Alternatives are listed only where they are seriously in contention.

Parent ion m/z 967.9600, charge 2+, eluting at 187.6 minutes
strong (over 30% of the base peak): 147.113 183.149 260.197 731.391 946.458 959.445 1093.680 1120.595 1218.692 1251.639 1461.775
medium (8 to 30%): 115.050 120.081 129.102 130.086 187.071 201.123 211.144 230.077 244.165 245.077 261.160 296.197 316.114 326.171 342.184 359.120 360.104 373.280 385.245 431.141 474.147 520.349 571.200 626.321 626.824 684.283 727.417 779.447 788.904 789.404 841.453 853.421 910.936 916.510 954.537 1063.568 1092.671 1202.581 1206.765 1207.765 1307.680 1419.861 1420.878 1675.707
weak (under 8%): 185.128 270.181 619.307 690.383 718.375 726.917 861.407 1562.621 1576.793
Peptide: [+43.0058]-ADEDPIMGFHQMFLLK
Conf.: firm
Share of listed intensity explained: 66%
Taxon: Homo sapiens
Identified fragments: y1+ at 147.113 | y2+ at 260.197 | y3+ at 373.280 | y4+ at 520.349 | y6+ at 779.447 | y7+ at 916.510 | y8+ at 1063.568 | y9+ at 1120.595 | y10+ at 1251.639 | y10++ at 626.321 | y12+ at 1461.775 | y12++ at 731.391 | y13+ at 1576.793 | y13++ at 788.904 | y14++ at 853.421 | y15++ at 910.936 | b1+ at 115.050 | b2+ at 230.077 | b3+ at 359.120 | b4+ at 474.147 | b5+ at 571.200 | b6+ at 684.283 | b14+ at 1675.707 | y1-H2O+ at 129.102 | y1-NH3+ at 130.086 | prec-NH3++ at 959.445 | internal PI-CO at 183.149 | internal PI at 211.144 | internal DE at 245.077 | internal FL at 261.160 | internal DPI at 326.171 | internal PIM at 342.184 | internal DED at 360.104 | imm(F) at 120.081 | y10++ 13C at 626.824 | y13++ 13C at 789.404

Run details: Derived from Homo sapiens. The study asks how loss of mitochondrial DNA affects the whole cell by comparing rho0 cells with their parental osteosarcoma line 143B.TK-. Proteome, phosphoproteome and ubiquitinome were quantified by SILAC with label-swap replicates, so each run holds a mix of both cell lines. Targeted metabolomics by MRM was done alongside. Experimental condition: material: cells; strain: 143B.TK- and its rho0 derivative (mixed); method: SILAC labelling, Q Exactive; silac mix: rho0 cells versus parental 143B.TK- cells. Peptides were generated by digestion with trypsin. Peptide fragmentation: HCD.